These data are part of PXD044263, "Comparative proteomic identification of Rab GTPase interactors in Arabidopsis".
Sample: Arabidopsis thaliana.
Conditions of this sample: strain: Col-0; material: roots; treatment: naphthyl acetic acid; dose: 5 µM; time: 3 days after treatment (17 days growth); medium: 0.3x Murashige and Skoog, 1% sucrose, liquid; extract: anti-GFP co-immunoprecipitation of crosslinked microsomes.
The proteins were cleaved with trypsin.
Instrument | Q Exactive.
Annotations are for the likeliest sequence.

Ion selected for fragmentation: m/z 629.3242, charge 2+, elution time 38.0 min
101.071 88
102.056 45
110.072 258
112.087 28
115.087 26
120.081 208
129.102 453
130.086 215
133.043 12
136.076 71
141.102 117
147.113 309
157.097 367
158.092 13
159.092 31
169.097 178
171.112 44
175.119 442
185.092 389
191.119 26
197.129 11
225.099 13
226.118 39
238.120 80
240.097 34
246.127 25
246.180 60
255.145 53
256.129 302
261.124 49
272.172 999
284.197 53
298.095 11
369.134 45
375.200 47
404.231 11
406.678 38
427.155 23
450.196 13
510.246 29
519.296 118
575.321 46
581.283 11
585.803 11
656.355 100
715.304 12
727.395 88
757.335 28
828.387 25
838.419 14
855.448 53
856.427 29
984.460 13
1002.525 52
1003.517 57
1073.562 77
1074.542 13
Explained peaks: y1 at 147.113, y2 at 246.180, y4 at 519.296, y5 at 656.355, y6 at 727.395, y7 at 855.448, y8 at 1002.525, y9 at 1073.562, y10++ at 585.803, b2 at 185.092, b3 at 256.129, b8++ at 450.196, y1-H2O at 129.102, y1-NH3 at 130.086, y7-NH3 at 838.419, b3-H2O at 238.120, a2 at 157.097, int(PA-CO) at 141.102, int(PA) at 169.097, int(HC(cam)) at 298.095, int(AHC(cam)) at 369.134, int(HC(cam)LV) at 510.246, immonium Q at 101.071, immonium H at 110.072, immonium F at 120.081, immonium C(cam) at 133.043
Peptide call: SPAFQAHC(cam)LVK
How sure: 99%
Mods: carbamidomethylation on C8
Elemental formula: C56H88N16O15S
Calculated monoisotopic mass: 1256.6336 Da
Mass error: +0.2 ppm
Cleavages seen: 10 of 10
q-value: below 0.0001
Observed mass: 1256.634 Da
Order not fixed by the main ion series: none